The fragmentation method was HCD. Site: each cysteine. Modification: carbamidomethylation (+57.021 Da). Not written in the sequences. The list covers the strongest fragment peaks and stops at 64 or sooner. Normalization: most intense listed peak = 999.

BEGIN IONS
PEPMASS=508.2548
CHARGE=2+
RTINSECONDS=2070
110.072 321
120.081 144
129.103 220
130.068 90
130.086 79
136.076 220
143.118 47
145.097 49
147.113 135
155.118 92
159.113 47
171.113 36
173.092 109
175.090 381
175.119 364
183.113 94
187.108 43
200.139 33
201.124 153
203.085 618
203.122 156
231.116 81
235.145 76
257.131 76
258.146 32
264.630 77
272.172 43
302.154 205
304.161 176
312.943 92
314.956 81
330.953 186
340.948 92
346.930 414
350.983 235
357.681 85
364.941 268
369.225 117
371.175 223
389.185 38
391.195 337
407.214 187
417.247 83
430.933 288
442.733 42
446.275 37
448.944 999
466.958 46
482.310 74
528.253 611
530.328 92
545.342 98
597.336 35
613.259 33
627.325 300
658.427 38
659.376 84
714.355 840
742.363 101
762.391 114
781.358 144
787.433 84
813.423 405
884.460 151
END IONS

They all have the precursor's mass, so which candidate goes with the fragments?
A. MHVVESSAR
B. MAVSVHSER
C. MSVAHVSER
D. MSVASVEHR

Candidate B. Matches (b and y ions) = 3 for A, 15 for B, 7 for C and 5 for D.

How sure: 99%
Explained peaks:
110.072 H immonium
143.118 AV-CO internal
159.113 VS-CO internal
171.113 AV internal
175.090 a2
175.119 y1
187.108 VS internal
203.085 b2
258.146 AVS internal
264.630 y4^2+
302.154 b3
304.161 y2
357.681 y6^2+
371.175 b4-H2O
389.185 b4
391.195 y3
407.214 y7^2+
442.733 y8^2+
528.253 y4
627.325 y5
714.355 y6
813.423 y7
884.460 y8